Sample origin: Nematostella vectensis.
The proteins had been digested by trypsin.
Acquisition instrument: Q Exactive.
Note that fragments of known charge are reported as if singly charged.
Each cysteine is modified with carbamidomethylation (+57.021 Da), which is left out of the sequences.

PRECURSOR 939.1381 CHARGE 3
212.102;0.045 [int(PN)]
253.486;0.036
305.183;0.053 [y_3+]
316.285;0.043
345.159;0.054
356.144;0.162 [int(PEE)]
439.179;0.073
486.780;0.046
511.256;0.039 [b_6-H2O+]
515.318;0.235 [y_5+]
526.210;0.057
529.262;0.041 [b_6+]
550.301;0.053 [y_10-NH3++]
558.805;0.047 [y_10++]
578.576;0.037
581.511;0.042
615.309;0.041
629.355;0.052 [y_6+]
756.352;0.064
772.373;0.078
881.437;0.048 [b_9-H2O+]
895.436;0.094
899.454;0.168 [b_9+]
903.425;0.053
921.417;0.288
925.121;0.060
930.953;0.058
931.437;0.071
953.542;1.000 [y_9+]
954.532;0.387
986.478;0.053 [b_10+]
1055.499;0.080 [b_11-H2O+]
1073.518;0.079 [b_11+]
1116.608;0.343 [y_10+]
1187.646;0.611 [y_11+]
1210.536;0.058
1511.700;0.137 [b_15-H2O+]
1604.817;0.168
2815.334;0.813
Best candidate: VDGSGLEQLSSPEETVAYPNINPITGK (confidence 90%)
PTMs: none
Formula: C122H195N31O45
Calculated monoisotopic mass: 2814.3923 Da
Error: +0.0 ppm
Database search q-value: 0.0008
Protein: acylaminoacyl-peptidase (NEMVEDRAFT_v1g167135, A7S6Q1)
Protein positions: 281-307
Organism: Nematostella vectensis
Order taken from the database: V1-L6, E7-L9, P12-V16, P19-I21, P23-I24, T25-K27